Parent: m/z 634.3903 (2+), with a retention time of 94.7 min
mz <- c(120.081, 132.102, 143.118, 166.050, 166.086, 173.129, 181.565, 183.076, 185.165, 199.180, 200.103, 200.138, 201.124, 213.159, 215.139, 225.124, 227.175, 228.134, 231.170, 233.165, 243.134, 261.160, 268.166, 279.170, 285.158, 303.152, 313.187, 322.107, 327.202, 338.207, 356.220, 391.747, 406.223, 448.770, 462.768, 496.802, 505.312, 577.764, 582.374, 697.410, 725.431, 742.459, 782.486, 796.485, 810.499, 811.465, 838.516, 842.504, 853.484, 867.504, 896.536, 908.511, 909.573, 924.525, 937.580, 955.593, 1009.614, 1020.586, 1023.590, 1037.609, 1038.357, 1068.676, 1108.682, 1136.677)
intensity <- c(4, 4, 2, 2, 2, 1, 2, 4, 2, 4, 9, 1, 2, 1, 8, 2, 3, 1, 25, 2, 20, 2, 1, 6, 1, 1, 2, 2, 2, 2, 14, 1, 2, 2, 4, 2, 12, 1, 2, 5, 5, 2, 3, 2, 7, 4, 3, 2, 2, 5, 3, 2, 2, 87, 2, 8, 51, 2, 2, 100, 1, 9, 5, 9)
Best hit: AQILRDLGGIVL 99%
Modified residues: none
Calculated mass: 1266.7660 Da
Mass error: +0.1 ppm
Share of listed intensity explained: 71%
Bonds covered: 8 of 11
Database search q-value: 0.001
Protein match: Aconitate hydratase, mitochondrial (ACO2, Q99798)
Taxon: Homo sapiens
Order not shown by the fragments: A1-Q2, D6-G8
Fragment matches:
- 1037.609: b10+
- 924.525: b9+
- 1009.614: a10+
- 231.170: y2+
- 1136.677: b11+
- 1068.676: y10+
- 200.103: b2+
- 955.593: y9+
- 867.504: b8+
- 1108.682: a11+
- 132.102: y1+
- 462.768: b9++
- 183.076: b2-NH3+
- 199.180: int IL-CO
- 896.536: a9+
- 227.175: int IL
- 937.580: y9-H2O+
- 842.504: y8+
- 582.374: b5+
- 1020.586: b10-NH3+
- 313.187: b3+
- 327.202: int GGIV
- 213.159: y2-H2O+
- 228.134: int LGG

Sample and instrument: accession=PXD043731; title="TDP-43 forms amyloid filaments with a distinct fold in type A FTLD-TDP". This sample is of Homo sapiens origin. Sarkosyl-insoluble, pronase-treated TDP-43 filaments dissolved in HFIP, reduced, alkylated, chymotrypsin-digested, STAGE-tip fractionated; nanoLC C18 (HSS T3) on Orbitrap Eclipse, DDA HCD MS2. Digest: chymotrypsin. Note that the data were acquired on Orbitrap Eclipse with HCD fragmentation.